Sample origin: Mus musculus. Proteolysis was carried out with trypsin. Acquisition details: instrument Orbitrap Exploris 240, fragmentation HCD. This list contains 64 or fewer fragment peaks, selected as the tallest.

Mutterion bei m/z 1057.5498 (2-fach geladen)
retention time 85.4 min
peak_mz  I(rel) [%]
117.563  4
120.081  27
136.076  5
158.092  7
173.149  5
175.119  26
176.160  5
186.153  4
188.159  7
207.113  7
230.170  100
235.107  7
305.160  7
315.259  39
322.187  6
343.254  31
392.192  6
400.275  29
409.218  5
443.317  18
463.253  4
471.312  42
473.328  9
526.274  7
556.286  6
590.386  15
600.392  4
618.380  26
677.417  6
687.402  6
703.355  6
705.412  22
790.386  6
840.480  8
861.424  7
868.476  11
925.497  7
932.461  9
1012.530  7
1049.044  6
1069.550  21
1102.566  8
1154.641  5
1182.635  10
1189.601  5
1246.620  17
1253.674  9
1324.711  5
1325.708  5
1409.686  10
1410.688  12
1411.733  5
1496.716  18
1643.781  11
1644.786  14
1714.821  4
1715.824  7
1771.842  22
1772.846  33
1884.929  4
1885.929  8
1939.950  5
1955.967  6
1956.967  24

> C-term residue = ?
Residue: arginine (R).

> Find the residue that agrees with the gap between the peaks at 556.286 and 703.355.
A residue mass of 147.068, that of phenylalanine (F), matches the observed gap of 147.069.

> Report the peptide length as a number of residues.
It contains 18 residues.

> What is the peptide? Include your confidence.
[+229.1629]-IGAFSYGSGLAASFFSFR
Confidence in the match: very strong

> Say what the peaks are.
120.081 is F immonium, 136.076 is Y immonium, 158.092 is y1-NH3, 175.119 is y1, 207.113 is internal FS-CO, 230.170 is cleaved tag, 235.107 is internal FS, 305.160 is y2-NH3, 315.259 is a1, 322.187 is y2, 343.254 is b1, 392.192 is y3-NH3, 400.275 is b2, 409.218 is y3, 443.317 is a3, 471.312 is b3, 556.286 is y4, 590.386 is a4, 618.380 is b4, 677.417 is a5, 687.402 is b5-H2O, 703.355 is y5, 705.412 is b5, 790.386 is y6, 840.480 is a6, 861.424 is y7, 868.476 is b6, 925.497 is b7, 932.461 is y8, 1012.530 is b8, 1049.044 is parent-NH3²⁺, 1069.550 is b9, 1102.566 is y10, 1154.641 is a10, 1182.635 is b10, 1189.601 is y11, 1246.620 is y12, 1253.674 is b11, 1324.711 is b12, 1325.708 is b12 iso1, 1409.686 is y13, 1410.688 is y13 iso1, 1411.733 is b13, 1496.716 is y14, 1643.781 is y15, 1644.786 is y15 iso1, 1714.821 is y16, 1715.824 is y16 iso1, 1771.842 is y17, 1772.846 is y17 iso1

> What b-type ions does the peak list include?
b1, b2, b3, b4, b5, b6, b7, b8, b9, b10, b11, b12 and b13.

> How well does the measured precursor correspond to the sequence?
The calculated m/z comes out at 1057.5491, for an error of +0.7 ppm.

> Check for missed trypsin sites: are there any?
It has none.

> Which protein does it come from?
Hydroxymethylglutaryl-CoA synthase, mitochondrial (Hmgcs2, P54869), residues 407 to 424.